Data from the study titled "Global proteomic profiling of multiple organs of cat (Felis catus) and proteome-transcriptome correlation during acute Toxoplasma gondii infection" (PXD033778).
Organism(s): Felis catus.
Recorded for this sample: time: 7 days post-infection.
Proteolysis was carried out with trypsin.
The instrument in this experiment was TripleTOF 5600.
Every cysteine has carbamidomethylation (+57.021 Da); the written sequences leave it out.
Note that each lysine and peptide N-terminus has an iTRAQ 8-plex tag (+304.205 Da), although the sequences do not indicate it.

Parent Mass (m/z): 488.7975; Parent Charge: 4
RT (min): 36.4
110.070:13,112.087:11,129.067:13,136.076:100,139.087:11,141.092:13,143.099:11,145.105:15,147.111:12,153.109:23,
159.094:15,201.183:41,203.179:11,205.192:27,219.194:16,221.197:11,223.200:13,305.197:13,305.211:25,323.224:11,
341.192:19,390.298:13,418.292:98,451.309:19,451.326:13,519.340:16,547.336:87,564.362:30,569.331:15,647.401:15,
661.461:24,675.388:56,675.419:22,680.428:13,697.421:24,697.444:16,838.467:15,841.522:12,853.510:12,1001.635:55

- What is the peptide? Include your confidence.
  * LEQYIPSRPLK	0.99

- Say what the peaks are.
  112.087 (imm. R-NH3) | 136.076 (imm. Y) | 305.211 (whole tag) | 341.192 (int PSR) | 390.298 (a1) | 418.292 (b1) | 451.326 (y1) | 519.340 (a2) | 547.336 (b2) | 647.401 (a3) | 661.461 (y3) | 675.388 (b3) | 838.467 (b4) | 1001.635 (y6)

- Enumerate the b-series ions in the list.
  b1, b2, b3 and b4.

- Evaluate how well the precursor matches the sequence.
  From the calculated m/z, 488.8002, an error of -5.5 ppm follows.

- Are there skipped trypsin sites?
  There are none.